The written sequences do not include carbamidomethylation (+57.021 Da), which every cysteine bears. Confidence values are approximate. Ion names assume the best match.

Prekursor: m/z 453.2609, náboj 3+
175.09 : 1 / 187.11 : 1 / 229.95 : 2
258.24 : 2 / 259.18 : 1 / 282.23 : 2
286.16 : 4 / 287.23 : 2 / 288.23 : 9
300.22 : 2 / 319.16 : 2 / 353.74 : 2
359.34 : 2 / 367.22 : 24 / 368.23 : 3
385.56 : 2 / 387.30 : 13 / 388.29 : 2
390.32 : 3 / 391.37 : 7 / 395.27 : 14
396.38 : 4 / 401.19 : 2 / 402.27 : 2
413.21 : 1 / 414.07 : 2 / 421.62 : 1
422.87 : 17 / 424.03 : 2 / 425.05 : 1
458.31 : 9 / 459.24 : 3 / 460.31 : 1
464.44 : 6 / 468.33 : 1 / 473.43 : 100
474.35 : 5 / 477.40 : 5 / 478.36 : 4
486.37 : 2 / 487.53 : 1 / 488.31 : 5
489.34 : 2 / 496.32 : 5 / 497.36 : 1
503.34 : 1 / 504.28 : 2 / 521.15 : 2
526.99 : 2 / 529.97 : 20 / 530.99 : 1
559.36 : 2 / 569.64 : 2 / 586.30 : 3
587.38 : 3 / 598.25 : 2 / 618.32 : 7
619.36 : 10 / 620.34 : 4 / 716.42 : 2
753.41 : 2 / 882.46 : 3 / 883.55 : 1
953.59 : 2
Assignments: 288.23 y2 | 387.30 y3 | 458.31 y4 | 422.87 y7^2 | 473.43 y8^2 | 529.97 y9^2 | 586.30 y10^2 | 395.27 b4-H2O | 496.32 b5-H2O | 753.41 b7-H2O | 882.46 b8-H2O | 953.59 b9-H2O | 477.40 b9-H2O^2 | 388.29 y3+i | 396.38 b4-H2O+i | 459.24 y4+i | 497.36 b5-H2O+i | 883.55 b8-H2O+i
Best match: EGLITKEEAVLR (0.99)
Modifications: none
Calculated monoisotopic mass: 1356.7613 Da
Precursor mass error: -0.3 ppm
Backbone bonds with an ion: 7 of 11
Source protein: pyruvate, phosphate dikinase (TCDM_00696, V5BBD4)
Residues: 384-395
Taxon: Trypanosoma cruzi
Neutral mass: 1356.761 Da
Order not shown by the fragments: E1-G2, K6-E8, L11-R12

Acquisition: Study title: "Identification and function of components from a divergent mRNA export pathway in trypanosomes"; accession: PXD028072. Species sampled: Trypanosoma cruzi Dm28c. Experimental condition: strain: Dm28c; treatment: pull-down bait TcSub2. Digested with trypsin. Instrument for these spectra: LTQ Orbitrap XL ETD. Fragment masses are of low resolution, good to about 0.5 m/z.